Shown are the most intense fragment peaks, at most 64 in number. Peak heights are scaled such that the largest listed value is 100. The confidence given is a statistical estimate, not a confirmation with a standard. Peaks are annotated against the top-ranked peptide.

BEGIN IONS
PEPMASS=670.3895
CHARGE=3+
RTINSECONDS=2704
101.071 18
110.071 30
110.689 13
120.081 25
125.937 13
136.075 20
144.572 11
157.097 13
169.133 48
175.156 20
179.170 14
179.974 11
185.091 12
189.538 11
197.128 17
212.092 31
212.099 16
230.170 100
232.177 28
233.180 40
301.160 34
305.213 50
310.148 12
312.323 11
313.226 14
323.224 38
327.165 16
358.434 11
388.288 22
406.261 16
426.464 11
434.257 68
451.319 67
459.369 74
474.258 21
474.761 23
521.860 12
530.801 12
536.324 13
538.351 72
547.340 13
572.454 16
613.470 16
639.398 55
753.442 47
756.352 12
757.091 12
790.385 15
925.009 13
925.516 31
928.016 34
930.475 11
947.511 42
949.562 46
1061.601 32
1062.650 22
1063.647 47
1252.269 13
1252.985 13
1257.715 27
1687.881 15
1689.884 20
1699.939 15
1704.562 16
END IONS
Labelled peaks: y1 +K[TMTpro] 451.319; y2 +S 538.351; y3 +T 639.398; y4 +N 753.442; y6 +PV 949.562; y7 +L 1062.650; b1 +[TMTpro]-E 434.257; b2 +I 547.340; b5 +RED 947.511; b5^2 474.258; b6^2 +L 530.801; a1 406.261; whole tag 305.213; b5^2 M+1 474.761
Top candidate: [TMTpro]-EIREDLPVNTSK[TMTpro] (almost certain)
Mods: a TMTpro tag on the N-terminus and a TMTpro tag on K12; Chemical formula: C75[13C]14H151N19[15N]4O28; Explained intensity: 33%; Bond coverage: 8 of 11; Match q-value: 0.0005; Protein match: Protein LYRIC (MTDH, Q86UE4); Location: 468-479; Observed mass: 2008.147 Da; Order not fixed by the main ion series: R3-D5, P7-V8

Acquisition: Origin (species): Homo sapiens. Peptides were produced with trypsin as the protease. Instrument: Q Exactive; fragmentation: HCD.